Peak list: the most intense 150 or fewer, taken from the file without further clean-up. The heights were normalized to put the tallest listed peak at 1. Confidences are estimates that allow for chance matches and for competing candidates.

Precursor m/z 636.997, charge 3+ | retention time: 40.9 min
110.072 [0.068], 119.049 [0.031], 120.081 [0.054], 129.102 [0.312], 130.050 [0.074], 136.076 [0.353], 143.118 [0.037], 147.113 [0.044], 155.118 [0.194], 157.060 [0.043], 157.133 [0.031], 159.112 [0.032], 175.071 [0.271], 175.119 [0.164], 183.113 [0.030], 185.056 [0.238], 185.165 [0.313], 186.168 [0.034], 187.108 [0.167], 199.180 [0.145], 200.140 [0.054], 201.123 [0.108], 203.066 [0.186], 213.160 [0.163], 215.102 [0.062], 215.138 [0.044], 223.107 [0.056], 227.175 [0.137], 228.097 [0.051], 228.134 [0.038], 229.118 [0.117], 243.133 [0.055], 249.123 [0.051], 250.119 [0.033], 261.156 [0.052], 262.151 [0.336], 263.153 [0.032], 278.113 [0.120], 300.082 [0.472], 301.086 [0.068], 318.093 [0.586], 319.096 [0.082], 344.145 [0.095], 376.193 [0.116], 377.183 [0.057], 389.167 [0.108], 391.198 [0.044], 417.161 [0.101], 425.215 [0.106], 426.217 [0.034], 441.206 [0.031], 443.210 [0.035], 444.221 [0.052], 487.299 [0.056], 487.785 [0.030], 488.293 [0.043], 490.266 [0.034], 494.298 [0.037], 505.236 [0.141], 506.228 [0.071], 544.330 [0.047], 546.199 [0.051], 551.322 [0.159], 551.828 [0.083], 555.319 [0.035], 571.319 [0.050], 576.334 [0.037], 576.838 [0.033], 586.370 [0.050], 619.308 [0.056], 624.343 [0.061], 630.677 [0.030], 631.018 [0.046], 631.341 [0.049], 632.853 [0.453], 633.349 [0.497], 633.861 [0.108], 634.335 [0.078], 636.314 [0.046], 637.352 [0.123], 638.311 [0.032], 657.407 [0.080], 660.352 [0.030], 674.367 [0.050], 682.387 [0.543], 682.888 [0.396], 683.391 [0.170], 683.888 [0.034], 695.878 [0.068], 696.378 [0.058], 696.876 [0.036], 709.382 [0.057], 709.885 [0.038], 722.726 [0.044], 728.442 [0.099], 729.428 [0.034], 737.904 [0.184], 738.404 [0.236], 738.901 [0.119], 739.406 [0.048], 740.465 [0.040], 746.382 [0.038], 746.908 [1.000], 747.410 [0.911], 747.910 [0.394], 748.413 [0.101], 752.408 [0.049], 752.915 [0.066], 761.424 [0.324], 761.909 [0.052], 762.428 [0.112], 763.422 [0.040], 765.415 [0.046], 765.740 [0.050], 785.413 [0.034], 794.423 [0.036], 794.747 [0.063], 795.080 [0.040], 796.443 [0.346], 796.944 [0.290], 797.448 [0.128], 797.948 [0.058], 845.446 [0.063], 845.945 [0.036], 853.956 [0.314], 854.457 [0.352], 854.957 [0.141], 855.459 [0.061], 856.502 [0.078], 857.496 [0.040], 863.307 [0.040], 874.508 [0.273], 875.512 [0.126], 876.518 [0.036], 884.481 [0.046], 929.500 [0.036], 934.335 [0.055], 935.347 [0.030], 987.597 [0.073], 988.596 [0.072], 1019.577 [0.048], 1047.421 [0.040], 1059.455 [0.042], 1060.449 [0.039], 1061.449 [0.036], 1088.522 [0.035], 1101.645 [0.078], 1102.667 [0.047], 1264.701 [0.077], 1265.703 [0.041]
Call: DSDVEVYNIIKKESNR
How sure: 99%
Elemental formula: C81H133N23O30
Theoretical neutral mass: 1907.9589 Da
Explained intensity: 69%
Protein match: Serine hydroxymethyltransferase, cytosolic (SHMT1, P34896)
Residues: 28-43
Organism: Homo sapiens
Interpreted peaks:
y12^2	746.908
y12^2+i	747.410
b3	318.093
y11^2	682.387
b3-H2O	300.082
y10^2	632.853
y11^2+i	682.888
y12^2+2i	747.910
Imm-Y	136.076
y14^2+i	854.457
y13^2	796.443
y6	761.424
y14^2	853.956
y13^2+i	796.944
y7	874.508
a2	175.071
b2-H2O	185.056
y12-H2O^2+i	738.404
b2	203.066
y12-H2O^2	737.904
y11^2+2i	683.391
DV-CO internal	187.108
y1	175.119
y9^2	551.322
II-CO internal	199.180
y4	505.236
y14^2+2i	854.957
II internal	227.175
y13^2+2i	797.448
y7+i	875.512
YN internal	278.113
y12-H2O^2+2i	738.901
VE internal	229.118
y3	376.193
y6+i	762.428
VE-CO internal	201.123
a4	389.167
y12^2+3i	748.413
b4	417.161
DVE internal	344.145
y9^2+i	551.828
b3+i	319.096
y7-H2O	856.502
y9	1101.645
y10	1264.701
y8	987.597
y8+i	988.596
EVYN internal	506.228
b3-H2O+i	301.086
y14-NH3^2	845.446
DV internal	215.102
y10-NH3^2	624.343
y14^2+3i	855.459
y13^2+3i	797.948
VYN internal	377.183
NI-CO internal	200.140
b5	546.199
y12-H2O^2+3i	739.406
YNI internal	391.198
y10+i	1265.703
NI internal	228.134
y8^2	494.298
y14-NH3^2+i	845.945
y7+2i	876.518
DVEV internal	443.210
y11^2+3i	683.888
VYNI internal	490.266
YN-CO internal	250.119

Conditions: Species: Homo sapiens. The protease here was trypsin. The method of fragmentation was HCD.